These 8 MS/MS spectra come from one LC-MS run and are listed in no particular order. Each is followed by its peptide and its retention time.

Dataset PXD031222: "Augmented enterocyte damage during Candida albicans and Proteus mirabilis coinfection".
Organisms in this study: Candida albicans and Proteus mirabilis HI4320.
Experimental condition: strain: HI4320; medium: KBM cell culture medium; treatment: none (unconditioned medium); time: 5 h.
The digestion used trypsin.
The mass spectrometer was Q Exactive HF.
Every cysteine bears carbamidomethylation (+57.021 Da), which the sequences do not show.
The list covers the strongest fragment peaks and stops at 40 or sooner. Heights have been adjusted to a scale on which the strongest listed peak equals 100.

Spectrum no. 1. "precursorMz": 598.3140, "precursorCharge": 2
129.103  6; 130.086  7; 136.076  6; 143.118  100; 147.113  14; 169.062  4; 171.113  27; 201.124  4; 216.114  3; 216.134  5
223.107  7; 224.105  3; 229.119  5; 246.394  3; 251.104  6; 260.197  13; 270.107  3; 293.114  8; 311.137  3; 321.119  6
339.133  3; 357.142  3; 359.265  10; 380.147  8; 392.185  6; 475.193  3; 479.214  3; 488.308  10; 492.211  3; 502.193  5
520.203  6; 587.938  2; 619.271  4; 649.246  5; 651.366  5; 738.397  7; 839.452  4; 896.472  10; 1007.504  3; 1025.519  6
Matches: {"AVEGTSYEVLK": "high, 99%"}
Fragment annotation: {"129.103": "y(1)-H2O", "130.086": "y(1)-NH3", "136.076": "immonium Y", "143.118": "a(2)", "147.113": "y(1)", "171.113": "b(2)", "201.124": "internal VE-CO", "223.107": "internal SY-CO", "229.119": "internal VE", "251.104": "internal SY", "260.197": "y(2)", "293.114": "internal YE", "359.265": "y(3)", "380.147": "internal SYE", "392.185": "internal YEV", "479.214": "internal SYEV", "488.308": "y(4)", "651.366": "y(5)", "738.397": "y(6)", "839.452": "y(7)", "896.472": "y(8)", "1007.504": "y(9)-H2O", "1025.519": "y(9)"}
Eluted at 42.3 min

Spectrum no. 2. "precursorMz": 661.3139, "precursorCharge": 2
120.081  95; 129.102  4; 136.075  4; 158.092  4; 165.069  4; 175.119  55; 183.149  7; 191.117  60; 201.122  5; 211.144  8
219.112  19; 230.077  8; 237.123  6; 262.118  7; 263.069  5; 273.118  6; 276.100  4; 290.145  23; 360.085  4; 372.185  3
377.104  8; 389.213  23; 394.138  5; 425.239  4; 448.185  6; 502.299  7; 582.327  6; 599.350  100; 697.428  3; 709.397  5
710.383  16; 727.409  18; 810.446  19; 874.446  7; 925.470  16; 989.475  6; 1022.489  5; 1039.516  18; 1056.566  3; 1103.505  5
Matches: {"AFNDM(+15.99)QPIVDR": "high, 99%"}
Fragment annotation: {"120.081": "immonium F", "158.092": "y(1)-NH3", "175.119": "y(1)", "183.149": "internal PI-CO", "191.117": "a(2)", "211.144": "internal PI", "219.112": "b(2)", "230.077": "internal ND", "262.118": "internal FN", "263.069": "internal DM(+15.99)", "273.118": "y(2)-NH3", "276.100": "internal M(+15.99)Q", "290.145": "y(2)", "372.185": "y(3)-NH3", "389.213": "y(3)", "425.239": "internal PIVD", "448.185": "b(4)", "502.299": "y(4)", "582.327": "y(5)-NH3", "599.350": "y(5)", "709.397": "y(6)-H2O", "710.383": "y(6)-NH3", "727.409": "y(6)", "810.446": "y(7)-CH4SO", "874.446": "y(7)", "925.470": "y(8)-CH4SO", "989.475": "y(8)", "1039.516": "y(9)-CH4SO", "1103.505": "y(9)"}
Eluted at 43.4 min

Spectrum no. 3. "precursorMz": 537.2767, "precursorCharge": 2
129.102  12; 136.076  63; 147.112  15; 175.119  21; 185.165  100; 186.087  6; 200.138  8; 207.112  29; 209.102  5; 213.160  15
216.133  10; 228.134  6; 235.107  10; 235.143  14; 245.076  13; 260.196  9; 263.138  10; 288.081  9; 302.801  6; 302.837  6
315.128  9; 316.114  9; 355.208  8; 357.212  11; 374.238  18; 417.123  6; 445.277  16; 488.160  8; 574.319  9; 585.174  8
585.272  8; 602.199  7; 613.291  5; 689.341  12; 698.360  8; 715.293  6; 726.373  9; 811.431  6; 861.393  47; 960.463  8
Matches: {"IVGDDEANIK": "high, 99%"}
Fragment annotation: {"129.102": "y(1)-H2O", "147.112": "y(1)", "185.165": "a(2)", "186.087": "internal AN", "200.138": "internal NI-CO", "213.160": "b(2)", "228.134": "internal NI", "245.076": "internal DE", "260.196": "y(2)", "288.081": "internal GDD", "315.128": "internal EAN", "316.114": "internal DEA", "357.212": "y(3)-NH3", "374.238": "y(3)", "417.123": "internal GDDE", "445.277": "y(4)", "574.319": "y(5)", "689.341": "y(6)", "861.393": "y(8)", "960.463": "y(9)"}
Eluted at 24.1 min

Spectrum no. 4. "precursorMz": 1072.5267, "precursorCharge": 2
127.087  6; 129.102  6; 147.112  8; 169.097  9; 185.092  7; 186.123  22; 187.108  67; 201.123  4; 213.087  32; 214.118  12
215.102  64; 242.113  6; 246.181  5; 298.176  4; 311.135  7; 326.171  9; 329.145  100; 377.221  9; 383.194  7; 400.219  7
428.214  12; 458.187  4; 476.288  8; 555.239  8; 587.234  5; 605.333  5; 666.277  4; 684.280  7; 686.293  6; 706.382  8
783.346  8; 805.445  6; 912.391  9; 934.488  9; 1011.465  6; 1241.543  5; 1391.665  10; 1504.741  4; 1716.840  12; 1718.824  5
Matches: {"DVNVPDIGGDEVEVTEVMVK": "high, 99%"}
Fragment annotation: {"129.102": "y(1)-H2O", "147.112": "y(1)", "185.092": "internal PD-CO", "186.123": "internal VN-CO", "187.108": "a(2)", "201.123": "internal VT", "213.087": "internal PD", "214.118": "internal VN", "215.102": "b(2)", "246.181": "y(2)", "311.135": "b(3)-H2O", "326.171": "internal PDI", "329.145": "b(3)", "377.221": "y(3)", "383.194": "internal PDIG", "400.219": "a(4)", "428.214": "b(4)", "476.288": "y(4)", "555.239": "internal PDIGGD", "605.333": "y(5)", "706.382": "y(6)", "805.445": "y(7)", "934.488": "y(8)", "1391.665": "y(13)", "1504.741": "y(14)", "1716.840": "y(16)"}
Eluted at 149.9 min

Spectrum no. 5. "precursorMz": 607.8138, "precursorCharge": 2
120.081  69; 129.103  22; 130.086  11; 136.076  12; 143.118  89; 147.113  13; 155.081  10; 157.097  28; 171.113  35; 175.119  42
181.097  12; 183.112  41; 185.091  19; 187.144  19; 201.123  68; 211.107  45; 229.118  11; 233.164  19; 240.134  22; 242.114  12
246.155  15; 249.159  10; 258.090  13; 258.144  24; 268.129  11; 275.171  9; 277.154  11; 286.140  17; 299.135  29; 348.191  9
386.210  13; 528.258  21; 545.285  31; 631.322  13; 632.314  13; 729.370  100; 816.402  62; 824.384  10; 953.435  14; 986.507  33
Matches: {"EVGLSPSPCLR": "high, 99%"}
Fragment annotation: {"129.103": "internal VG-CO", "143.118": "internal GL-CO", "157.097": "internal VG", "171.113": "internal GL", "175.119": "y(1)", "185.091": "internal SP", "201.123": "a(2)", "211.107": "b(2)-H2O", "229.118": "b(2)", "258.090": "internal PC", "258.144": "a(3)", "268.129": "b(3)-H2O", "286.140": "b(3)", "528.258": "y(4)-NH3", "545.285": "y(4)", "632.314": "y(5)", "729.370": "y(6)", "816.402": "y(7)", "986.507": "y(9)"}
Eluted at 50.3 min

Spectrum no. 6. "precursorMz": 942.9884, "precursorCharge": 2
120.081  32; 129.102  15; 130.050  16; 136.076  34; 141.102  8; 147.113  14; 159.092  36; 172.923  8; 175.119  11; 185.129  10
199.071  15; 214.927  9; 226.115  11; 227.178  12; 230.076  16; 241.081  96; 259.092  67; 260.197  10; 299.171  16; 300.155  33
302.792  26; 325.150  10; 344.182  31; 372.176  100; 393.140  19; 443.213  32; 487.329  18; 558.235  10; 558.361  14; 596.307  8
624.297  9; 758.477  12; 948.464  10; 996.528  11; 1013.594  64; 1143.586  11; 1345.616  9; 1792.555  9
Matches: {"(+42.01)-SEIADWQPSASIANLLK": "high, 99%"}
Fragment annotation: {"129.102": "y(1)-H2O", "130.050": "b(1)", "147.113": "y(1)", "159.092": "immonium W", "185.129": "internal IA", "241.081": "b(2)-H2O", "259.092": "b(2)", "260.197": "y(2)", "299.171": "internal IAN", "300.155": "internal IAD", "344.182": "a(3)", "372.176": "b(3)", "443.213": "b(4)", "487.329": "y(4)", "558.235": "b(5)", "558.361": "y(5)", "758.477": "y(7)", "1013.594": "y(10)"}
Eluted at 172.6 min

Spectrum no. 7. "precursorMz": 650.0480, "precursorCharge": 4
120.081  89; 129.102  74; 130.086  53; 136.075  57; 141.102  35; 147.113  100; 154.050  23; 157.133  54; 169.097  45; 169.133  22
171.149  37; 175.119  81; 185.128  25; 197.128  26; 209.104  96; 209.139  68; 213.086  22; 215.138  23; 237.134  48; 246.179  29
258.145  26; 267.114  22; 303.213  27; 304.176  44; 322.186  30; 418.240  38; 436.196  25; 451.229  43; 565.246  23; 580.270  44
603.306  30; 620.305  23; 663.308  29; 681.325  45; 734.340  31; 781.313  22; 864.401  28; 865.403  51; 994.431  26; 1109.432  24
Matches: {"HALEETPAFQQHVDEMNSDDRK": "high, 99%"}
Fragment annotation: {"120.081": "immonium F", "129.102": "y(1)-H2O", "130.086": "y(1)-NH3", "141.102": "internal PA-CO", "147.113": "y(1)", "157.133": "internal AL-CO", "169.097": "internal PA", "185.128": "internal AL", "209.104": "b(2)", "209.139": "internal HV-CO", "237.134": "internal HV", "303.213": "y(2)", "304.176": "b(3)-H2O", "322.186": "b(3)", "418.240": "y(3)", "451.229": "b(4)", "580.270": "b(5)", "620.305": "y(5)", "663.308": "b(6)-H2O", "681.325": "b(6)", "734.340": "y(6)", "994.431": "y(8)", "1109.432": "y(9)"}
Eluted at 37.0 min

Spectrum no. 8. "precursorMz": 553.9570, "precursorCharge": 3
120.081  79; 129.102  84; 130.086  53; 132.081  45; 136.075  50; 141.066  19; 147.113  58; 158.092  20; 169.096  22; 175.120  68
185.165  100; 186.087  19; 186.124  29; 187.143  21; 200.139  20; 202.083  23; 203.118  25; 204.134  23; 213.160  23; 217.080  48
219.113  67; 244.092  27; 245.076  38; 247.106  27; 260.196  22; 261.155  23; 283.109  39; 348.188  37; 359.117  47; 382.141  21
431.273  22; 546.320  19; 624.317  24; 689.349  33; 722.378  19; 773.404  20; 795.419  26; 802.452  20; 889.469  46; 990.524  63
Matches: {"IVDENVTSLEEQRK": "high, 99%"}
Fragment annotation: {"129.102": "y(1)-H2O", "130.086": "y(1)-NH3", "147.113": "y(1)", "185.165": "a(2)", "213.160": "b(2)", "359.117": "internal DEN", "431.273": "y(3)", "689.349": "y(5)", "802.452": "y(6)", "889.469": "y(7)", "990.524": "y(8)"}
Eluted at 36.4 min